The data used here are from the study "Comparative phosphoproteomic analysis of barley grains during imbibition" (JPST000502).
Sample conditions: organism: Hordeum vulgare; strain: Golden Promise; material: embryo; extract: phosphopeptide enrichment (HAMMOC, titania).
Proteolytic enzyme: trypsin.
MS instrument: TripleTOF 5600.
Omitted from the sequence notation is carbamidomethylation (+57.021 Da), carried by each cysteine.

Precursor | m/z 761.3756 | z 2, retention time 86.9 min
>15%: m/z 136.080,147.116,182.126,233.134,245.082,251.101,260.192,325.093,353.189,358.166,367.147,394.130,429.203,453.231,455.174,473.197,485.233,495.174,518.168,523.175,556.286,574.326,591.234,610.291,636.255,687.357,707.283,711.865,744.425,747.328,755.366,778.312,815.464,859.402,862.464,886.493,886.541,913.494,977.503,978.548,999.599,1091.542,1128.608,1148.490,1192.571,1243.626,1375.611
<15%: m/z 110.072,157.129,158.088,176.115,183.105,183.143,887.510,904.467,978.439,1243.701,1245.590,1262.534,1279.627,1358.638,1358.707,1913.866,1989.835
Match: YDDELAAGLENAIK (very strong)
Mods: none; Matched intensity: 37%; Bonds covered: 8 of 13; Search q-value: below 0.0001; Precursor neutral mass: 1520.737 Da
Fragment matches:
a2 251.10
y2 260.19
b3 394.13
a4 495.17
b4 523.18
y5 574.33
b5 636.26
b6 707.28
y7 744.43
b7 778.31
y8 815.46
y9 886.49
y10 999.60
y11 1128.61
b12 1262.53
b13 1375.61